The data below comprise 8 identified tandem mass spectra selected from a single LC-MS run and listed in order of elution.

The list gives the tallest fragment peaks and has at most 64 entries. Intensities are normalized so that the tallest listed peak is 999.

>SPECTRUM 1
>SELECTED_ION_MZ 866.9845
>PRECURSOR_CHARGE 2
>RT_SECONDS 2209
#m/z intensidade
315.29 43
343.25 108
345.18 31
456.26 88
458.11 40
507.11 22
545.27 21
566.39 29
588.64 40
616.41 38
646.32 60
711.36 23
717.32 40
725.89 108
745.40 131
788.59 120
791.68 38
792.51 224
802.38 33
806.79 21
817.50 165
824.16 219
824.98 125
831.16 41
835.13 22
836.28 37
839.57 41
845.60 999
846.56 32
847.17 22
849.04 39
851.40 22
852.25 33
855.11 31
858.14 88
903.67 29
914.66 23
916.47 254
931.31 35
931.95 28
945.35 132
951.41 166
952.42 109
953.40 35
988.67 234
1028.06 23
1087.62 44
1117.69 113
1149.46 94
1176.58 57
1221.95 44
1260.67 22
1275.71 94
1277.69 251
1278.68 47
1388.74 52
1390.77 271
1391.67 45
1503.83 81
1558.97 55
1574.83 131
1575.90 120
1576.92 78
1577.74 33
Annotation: 315.29 is a1, 343.25 is b1, 345.18 is y3, 456.26 is b2, 616.41 is b3, 745.40 is b4, 802.38 is b5, 817.50 is y7, 858.14 is parent-H2O^2+, 916.47 is b6, 988.67 is y9, 1117.69 is y10, 1176.58 is b8, 1260.67 is y11-NH3, 1275.71 is b9, 1277.69 is y11, 1278.68 is y11 isotope, 1388.74 is b10, 1390.77 is y12, 1391.67 is y12 isotope, 1558.97 is b12
Proposed peptide: [+229.1629]-LIC[+57.0215]EGNPYVLGIR
Chance of being right: 99%

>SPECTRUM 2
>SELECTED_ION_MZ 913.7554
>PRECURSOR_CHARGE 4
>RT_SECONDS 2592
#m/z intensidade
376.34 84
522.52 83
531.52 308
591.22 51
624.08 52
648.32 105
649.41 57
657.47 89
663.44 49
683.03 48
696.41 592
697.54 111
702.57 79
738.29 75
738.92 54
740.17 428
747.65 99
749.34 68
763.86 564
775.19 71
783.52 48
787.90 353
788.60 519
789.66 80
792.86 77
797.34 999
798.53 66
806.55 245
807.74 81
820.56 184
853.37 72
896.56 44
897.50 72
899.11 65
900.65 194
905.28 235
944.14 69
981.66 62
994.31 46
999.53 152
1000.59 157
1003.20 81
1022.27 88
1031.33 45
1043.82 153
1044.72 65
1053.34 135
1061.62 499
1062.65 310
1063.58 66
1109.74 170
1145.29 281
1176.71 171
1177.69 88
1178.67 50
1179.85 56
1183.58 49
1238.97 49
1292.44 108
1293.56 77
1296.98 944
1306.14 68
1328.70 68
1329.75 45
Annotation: 376.34 is y1, 531.52 is y9^2+, 591.22 is y3, 648.32 is y4, 649.41 is y4 isotope, 683.03 is y12^2+, 696.41 is b4-NH3, 697.54 is b4-NH3 isotope, 747.65 is b11^2+, 749.34 is y5, 775.19 is y14^2+, 797.34 is b12^2+, 806.55 is y6, 807.74 is y6 isotope, 1003.20 is b16^2+, 1043.82 is b17-H2O^2+, 1061.62 is y9, 1062.65 is y9 isotope, 1176.71 is y10, 1177.69 is y10 isotope, 1238.97 is b21^2+
Proposed peptide: [+229.1629]-NQQLHTVTLQTVPLTTVIASTDPSAGTGSQK[+229.1629]
Chance of being right: 90%

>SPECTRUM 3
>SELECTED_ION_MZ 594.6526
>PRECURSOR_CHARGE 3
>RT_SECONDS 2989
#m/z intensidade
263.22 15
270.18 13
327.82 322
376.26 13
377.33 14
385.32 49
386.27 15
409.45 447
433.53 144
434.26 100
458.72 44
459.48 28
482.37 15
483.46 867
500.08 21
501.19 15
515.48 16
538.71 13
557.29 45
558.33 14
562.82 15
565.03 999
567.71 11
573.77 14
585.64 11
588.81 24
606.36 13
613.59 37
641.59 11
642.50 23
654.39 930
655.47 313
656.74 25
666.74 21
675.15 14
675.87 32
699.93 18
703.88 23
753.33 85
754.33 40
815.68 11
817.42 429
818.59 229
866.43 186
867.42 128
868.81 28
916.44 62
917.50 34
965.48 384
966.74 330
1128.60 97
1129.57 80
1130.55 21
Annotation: 327.82 is y6^2+, 385.32 is y3, 386.27 is y3 isotope, 409.45 is y7^2+, 434.26 is b2, 458.72 is y8^2+, 483.46 is b7^2+, 557.29 is y5, 558.33 is y5 isotope, 565.03 is b8^2+, 613.59 is b9^2+, 654.39 is y6, 655.47 is y6 isotope, 753.33 is b5, 754.33 is b5 isotope, 817.42 is y7, 818.59 is y7 isotope, 866.43 is b6, 867.42 is b6 isotope, 916.44 is y8, 917.50 is y8 isotope, 965.48 is b7, 1128.60 is b8, 1129.57 is b8 isotope
Proposed peptide: [+229.1629]-FGGDFLVYPGDPLR
Chance of being right: 99%

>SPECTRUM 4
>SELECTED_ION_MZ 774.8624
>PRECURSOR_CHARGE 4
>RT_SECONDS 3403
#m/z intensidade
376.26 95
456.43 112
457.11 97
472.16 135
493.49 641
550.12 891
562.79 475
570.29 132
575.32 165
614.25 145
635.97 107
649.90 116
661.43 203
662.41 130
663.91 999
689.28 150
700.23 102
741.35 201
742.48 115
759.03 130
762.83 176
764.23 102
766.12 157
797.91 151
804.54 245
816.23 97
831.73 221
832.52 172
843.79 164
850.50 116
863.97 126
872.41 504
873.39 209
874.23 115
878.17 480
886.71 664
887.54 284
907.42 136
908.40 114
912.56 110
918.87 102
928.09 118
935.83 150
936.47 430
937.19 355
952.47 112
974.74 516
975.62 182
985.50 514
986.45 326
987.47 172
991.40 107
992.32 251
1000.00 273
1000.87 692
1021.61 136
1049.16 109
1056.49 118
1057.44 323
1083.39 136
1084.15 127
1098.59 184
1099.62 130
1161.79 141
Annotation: 472.16 is b2, 575.32 is y5, 689.28 is y6, 741.35 is b5, 742.48 is b5 isotope, 872.41 is b6, 873.39 is b6 isotope, 886.71 is y15^2+, 907.42 is y8, 935.83 is y16^2+, 985.50 is b7, 986.45 is b7 isotope, 1000.00 is y17^2+, 1021.61 is y9, 1056.49 is y18^2+, 1098.59 is b8, 1099.62 is b8 isotope
Proposed peptide: [+229.1629]-IEPGDMLLQVNDMNFENMSNDDAVR
Chance of being right: 90%

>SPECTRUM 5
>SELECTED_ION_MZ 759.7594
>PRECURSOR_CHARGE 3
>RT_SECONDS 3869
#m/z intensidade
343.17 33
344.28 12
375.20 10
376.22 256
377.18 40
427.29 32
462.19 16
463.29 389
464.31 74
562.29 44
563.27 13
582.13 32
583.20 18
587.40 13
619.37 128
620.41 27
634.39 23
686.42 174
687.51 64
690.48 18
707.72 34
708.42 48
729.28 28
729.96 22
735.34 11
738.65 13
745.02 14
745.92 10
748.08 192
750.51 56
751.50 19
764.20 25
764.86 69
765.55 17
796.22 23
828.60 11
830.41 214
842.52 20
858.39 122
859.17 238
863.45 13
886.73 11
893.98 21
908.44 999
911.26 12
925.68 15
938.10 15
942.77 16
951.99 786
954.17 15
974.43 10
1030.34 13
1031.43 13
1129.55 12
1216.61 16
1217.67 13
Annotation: 343.17 is b1, 376.22 is y1, 377.18 is y1 isotope, 463.29 is y2, 464.31 is y2 isotope, 562.29 is y3, 563.27 is y3 isotope, 619.37 is y4, 620.41 is y4 isotope, 634.39 is b9^2+, 686.42 is b4, 687.51 is b4 isotope, 748.08 is y11^2+, 750.51 is y5, 751.50 is y5 isotope, 764.86 is b11^2+, 830.41 is b12^2+, 858.39 is b13^2+, 908.44 is b14^2+, 951.99 is b15^2+
Proposed peptide: [+229.1629]-LPFVPPEEEFIMGVSK[+229.1629]
Chance of being right: 99%

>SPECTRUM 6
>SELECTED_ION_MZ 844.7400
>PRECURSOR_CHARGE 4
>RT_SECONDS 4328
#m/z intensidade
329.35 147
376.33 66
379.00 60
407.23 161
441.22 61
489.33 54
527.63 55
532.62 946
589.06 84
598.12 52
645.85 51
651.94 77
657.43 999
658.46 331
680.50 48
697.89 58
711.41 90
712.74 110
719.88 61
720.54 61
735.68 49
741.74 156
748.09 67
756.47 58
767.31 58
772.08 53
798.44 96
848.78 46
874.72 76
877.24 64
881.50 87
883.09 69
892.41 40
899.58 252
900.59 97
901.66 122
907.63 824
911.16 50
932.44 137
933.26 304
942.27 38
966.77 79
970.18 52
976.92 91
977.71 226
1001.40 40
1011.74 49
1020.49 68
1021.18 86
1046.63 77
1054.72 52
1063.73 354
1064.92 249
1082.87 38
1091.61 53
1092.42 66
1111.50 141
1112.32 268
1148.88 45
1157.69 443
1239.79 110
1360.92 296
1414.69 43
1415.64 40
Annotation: 329.35 is y4^2+, 376.33 is y1, 489.33 is y2, 532.62 is y8^2+, 589.06 is y9^2+, 657.43 is y4, 658.46 is y4 isotope, 711.41 is b5, 712.74 is y11^2+, 748.09 is y12^2+, 756.47 is y5, 798.44 is b6, 881.50 is b7-H2O, 883.09 is b15-H2O^2+, 899.58 is b7, 900.59 is b7 isotope, 932.44 is b16-H2O^2+, 966.77 is y7, 976.92 is b17^2+, 1011.74 is b18-H2O^2+, 1020.49 is b18^2+, 1046.63 is y8-NH3, 1063.73 is y8, 1064.92 is y8 isotope, 1091.61 is b19-H2O^2+
Proposed peptide: [+229.1629]-LIAALSTPSQQVQESVASC[+57.0215]LPPLVPAIK[+229.1629]
Chance of being right: 99%

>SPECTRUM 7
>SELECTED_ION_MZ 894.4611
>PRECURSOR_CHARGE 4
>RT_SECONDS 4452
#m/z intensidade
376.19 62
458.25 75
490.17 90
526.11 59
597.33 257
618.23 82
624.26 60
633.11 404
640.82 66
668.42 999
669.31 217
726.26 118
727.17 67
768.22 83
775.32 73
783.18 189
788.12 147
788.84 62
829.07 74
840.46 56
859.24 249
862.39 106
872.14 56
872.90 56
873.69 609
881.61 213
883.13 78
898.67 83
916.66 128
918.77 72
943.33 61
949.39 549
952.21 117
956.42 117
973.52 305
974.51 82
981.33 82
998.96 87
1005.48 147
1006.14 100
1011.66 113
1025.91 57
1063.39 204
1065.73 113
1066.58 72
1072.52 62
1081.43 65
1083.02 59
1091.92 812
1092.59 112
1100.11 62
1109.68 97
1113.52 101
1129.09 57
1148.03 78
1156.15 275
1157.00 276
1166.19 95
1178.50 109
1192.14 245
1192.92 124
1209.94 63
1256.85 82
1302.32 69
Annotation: 458.25 is b2, 490.17 is y4, 618.23 is y5, 633.11 is b9^2+, 668.42 is b4, 669.31 is b4 isotope, 898.67 is y17^2+, 916.66 is y8, 949.39 is y18^2+, 956.42 is y9-NH3, 973.52 is y9, 974.51 is y9 isotope, 1005.48 is y19^2+, 1063.39 is y20^2+, 1065.73 is b7, 1066.58 is b7 isotope, 1072.52 is y10, 1091.92 is y21^2+, 1156.15 is y22^2+, 1256.85 is y12
Proposed peptide: [+229.1629]-VEPIPWNQAEGDLTPDEVVALVGQGLQEGER
Chance of being right: 99%

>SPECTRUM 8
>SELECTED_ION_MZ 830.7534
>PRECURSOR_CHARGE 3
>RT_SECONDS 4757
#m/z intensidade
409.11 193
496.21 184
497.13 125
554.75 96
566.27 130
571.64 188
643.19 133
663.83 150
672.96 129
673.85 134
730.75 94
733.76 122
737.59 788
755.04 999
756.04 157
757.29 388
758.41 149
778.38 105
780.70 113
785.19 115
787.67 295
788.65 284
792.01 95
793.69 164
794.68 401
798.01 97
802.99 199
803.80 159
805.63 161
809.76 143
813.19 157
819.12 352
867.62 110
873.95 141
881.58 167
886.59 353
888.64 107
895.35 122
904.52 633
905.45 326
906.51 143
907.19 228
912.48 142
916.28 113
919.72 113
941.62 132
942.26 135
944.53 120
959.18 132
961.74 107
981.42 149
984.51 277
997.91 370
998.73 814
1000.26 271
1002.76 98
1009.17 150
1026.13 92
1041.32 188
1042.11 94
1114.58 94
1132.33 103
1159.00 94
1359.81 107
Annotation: 409.11 is y3, 496.21 is y4, 643.19 is y5, 672.96 is b10^2+, 737.59 is b11-H2O^2+, 757.29 is y6, 758.41 is y6 isotope, 802.99 is b12^2+, 805.63 is b5, 867.62 is b13^2+, 886.59 is y7, 904.52 is b6, 905.45 is b6 isotope, 981.42 is y8-H2O, 997.91 is b15^2+, 1114.58 is b8
Proposed peptide: [+229.1629]-FLEGEVPLETFLENFSSM[+15.9949]R
Chance of being right: 90%

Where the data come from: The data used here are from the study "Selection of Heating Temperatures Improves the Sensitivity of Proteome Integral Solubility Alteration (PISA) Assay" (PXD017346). The specimen is from Homo sapiens. Lysates reduced (TCEP), alkylated (iodoacetamide), SP3 on-bead Lys-C/trypsin digestion, TMT labelling, pooling, high-pH reversed-phase fractionation into 24 fractions; LC-MS/MS with FAIMS on Orbitrap Fusion. Experimental condition: material: cell line lysate. The digestion used trypsin. Spectra from Orbitrap Fusion, fragmentation method CID. MS2 resolution: low (0.5 m/z tolerance).